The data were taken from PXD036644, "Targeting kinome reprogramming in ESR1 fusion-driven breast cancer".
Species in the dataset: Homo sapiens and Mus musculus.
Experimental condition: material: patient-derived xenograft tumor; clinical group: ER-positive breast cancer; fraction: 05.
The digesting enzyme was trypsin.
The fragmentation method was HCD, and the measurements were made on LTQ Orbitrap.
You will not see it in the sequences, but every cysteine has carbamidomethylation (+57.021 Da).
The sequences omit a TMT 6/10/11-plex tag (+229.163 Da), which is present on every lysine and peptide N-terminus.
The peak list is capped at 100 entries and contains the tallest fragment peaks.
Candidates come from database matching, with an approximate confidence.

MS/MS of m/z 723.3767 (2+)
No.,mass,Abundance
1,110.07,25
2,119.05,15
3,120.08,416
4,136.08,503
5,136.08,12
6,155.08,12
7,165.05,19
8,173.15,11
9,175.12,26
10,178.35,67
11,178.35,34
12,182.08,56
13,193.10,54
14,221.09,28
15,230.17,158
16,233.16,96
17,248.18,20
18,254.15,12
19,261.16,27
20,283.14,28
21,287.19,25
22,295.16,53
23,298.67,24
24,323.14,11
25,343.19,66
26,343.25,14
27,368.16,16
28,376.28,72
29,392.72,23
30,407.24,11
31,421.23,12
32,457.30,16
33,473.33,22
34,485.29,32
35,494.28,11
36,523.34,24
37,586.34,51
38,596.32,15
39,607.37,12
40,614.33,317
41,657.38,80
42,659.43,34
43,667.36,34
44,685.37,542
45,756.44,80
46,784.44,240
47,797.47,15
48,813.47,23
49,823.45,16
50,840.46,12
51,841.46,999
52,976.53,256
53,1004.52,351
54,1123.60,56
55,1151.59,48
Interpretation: GPTEAVGYFLY, near certain, 99%
Molecular formula: C67[13C]4H101N12[15N]O19
Error: -3.6 ppm
Matched intensity: 88%
Backbone bonds with an ion: 9 of 10
From protein: Leucine-rich PPR motif-containing protein, mitochondrial (LRPPRC, P42704)
Protein positions: 576-586
Organism: Homo sapiens
Cleavage: one end was not made by the enzyme
Interpreted peaks: 182.08: y1, 295.16: y2, 287.19: b1, 485.29: b3, 614.33: b4, 685.37: b5, 784.44: b6, 841.46: b7, 1004.52: b8, 1151.59: b9, 596.32: b4-H2O, 667.36: b5-H2O, 823.45: b7-H2O, 457.30: a3, 586.34: a4, 657.38: a5, 756.44: a6, 813.47: a7, 976.53: a8, 1123.60: a9, 193.10: internal-GY-CO, 221.09: internal-GY, 233.16: internal-FL-CO, 261.16: internal-FL, 368.16: internal-GYF, 120.08: immonium F, 136.08: immonium Y, 230.17: whole tag